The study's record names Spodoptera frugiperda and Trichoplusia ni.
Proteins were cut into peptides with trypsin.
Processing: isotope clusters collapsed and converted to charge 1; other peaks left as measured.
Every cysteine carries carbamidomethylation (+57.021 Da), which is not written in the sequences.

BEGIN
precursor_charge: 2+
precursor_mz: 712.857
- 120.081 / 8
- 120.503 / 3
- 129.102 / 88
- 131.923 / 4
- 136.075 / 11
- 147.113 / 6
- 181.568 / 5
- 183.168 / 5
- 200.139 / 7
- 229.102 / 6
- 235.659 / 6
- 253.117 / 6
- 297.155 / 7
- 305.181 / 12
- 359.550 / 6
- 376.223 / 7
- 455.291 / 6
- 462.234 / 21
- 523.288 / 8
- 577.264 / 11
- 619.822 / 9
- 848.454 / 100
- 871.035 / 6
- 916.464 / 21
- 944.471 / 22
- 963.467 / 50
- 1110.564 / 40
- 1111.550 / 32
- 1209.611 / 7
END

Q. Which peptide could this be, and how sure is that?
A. DAKFDPDLFASAK
Assignment confidence: 0.99
Alternative assignments: none

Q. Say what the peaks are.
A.
120.081	immonium F
129.102	y1-H2O
147.113	y1
200.139	y2-H2O
297.155	b3-H2O
305.181	y3
376.223	y4
462.234	b4
523.288	y5
577.264	b5
619.822	y11++
848.454	y8
963.467	y9
1110.564	y10